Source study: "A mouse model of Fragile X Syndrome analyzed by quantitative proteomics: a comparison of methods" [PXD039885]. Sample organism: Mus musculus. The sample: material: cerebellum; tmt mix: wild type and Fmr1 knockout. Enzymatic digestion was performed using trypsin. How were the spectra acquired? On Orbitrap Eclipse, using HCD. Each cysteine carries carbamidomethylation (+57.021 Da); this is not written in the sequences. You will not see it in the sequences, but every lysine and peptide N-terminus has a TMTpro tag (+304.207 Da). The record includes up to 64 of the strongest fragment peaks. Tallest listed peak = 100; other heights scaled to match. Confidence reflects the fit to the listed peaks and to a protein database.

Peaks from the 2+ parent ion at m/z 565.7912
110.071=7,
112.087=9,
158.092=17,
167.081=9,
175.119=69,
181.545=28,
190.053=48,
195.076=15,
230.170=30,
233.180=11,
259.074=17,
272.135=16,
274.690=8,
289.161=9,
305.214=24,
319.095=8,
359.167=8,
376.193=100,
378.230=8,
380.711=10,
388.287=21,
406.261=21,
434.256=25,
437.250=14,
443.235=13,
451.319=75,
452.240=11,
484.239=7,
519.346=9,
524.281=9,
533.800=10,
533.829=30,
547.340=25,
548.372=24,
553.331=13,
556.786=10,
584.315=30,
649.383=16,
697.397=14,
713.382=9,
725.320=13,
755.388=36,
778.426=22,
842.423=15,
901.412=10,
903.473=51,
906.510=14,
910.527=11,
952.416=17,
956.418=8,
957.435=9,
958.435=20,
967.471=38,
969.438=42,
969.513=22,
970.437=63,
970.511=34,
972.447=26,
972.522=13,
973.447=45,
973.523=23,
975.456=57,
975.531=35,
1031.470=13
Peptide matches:
1) TFSDSNR - secure, 99%
Formula: C41[13C]7H76N12[15N]2O17 | Error: -0.9 ppm | Share of listed intensity explained: 24% | Backbone bonds with an ion: 5 of 6 | Source protein: Tyrosine-protein phosphatase non-receptor type 13 (Ptpn13, Q64512) | Position in protein: 1284-1290 | Precursor neutral mass: 1129.568 Da | Stretches of unproven order: S3-D4
Identified fragments: 376.193 y3, 175.119 y1, 755.388 b4, 305.214 cleaved tag, 406.261 b1, 158.092 y1-17, 272.135 y2-17, 842.423 b5, 725.320 y6, 553.331 b2, 556.786 p-18^2+, 112.087 imm(R-17), 289.161 y2, 359.167 y3-17